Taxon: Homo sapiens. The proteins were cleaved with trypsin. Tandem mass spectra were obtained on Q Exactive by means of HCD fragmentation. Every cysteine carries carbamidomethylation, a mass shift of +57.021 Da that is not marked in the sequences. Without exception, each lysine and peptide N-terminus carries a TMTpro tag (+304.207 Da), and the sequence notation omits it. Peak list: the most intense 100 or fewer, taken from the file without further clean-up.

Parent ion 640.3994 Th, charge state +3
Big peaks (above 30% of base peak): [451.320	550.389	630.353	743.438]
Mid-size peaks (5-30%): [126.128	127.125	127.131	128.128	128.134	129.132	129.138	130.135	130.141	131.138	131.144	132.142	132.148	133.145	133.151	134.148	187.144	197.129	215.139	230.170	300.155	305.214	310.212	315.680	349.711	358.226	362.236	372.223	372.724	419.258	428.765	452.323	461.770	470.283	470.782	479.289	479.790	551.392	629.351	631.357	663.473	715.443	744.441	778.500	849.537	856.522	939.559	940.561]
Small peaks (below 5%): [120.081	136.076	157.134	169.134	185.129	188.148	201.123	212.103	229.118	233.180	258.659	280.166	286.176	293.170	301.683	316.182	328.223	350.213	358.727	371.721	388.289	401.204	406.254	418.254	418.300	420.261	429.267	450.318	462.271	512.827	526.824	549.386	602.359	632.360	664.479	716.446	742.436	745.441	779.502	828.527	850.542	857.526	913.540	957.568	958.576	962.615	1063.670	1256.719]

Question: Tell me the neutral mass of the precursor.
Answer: 1918.176 Da. Working: subtract the proton mass 1.00728 from the m/z, then multiply by 3.

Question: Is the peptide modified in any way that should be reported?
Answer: None to report.

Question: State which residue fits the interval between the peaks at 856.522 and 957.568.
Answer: The difference is 101.046, which corresponds to threonine (T), residue mass 101.048.

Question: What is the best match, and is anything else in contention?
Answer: GGPNIITLADIVK (almost certain, 99%)

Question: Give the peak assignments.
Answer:
126.13 → reporter
127.13 → reporter
127.13 → reporter
128.13 → reporter
128.13 → reporter
129.13 → reporter
129.14 → reporter
130.14 → reporter
130.14 → reporter
131.14 → reporter
131.14 → reporter
132.14 → reporter
132.15 → reporter
133.15 → reporter
133.15 → reporter
134.15 → reporter
157.13 → internal-LA-CO
185.13 → internal-LA
187.14 → internal-IT-CO
188.15 → internal-IT-CO 13C
197.13 → internal-IT-H2O
201.12 → internal-DI-CO
212.10 → internal-PN
215.14 → internal-IT
229.12 → internal-DI
286.18 → internal-TLA
300.16 → internal-LAD
305.21 → cleaved tag
310.21 → internal-IIT-H2O
328.22 → internal-IIT
362.24 → b(1)
401.20 → internal-TLAD
419.26 → b(2)
420.26 → b(2) 13C
451.32 → y(1)
452.32 → y(1) 13C
550.39 → y(2)
551.39 → y(2) 13C
602.36 → a(4)
630.35 → b(4)
631.36 → b(4) 13C
632.36 → b(4) 13C2
663.47 → y(3)
664.48 → y(3) 13C
715.44 → a(5)
716.45 → a(5) 13C
743.44 → b(5)
744.44 → b(5) 13C
745.44 → b(5) 13C2
778.50 → y(4)
779.50 → y(4) 13C
828.53 → a(6)
849.54 → y(5)
850.54 → y(5) 13C
856.52 → b(6)
857.53 → b(6) 13C
939.56 → b(7)-H2O
940.56 → b(7)-H2O 13C
957.57 → b(7)
958.58 → b(7) 13C
962.62 → y(6)
1063.67 → y(7)
1256.72 → b(10)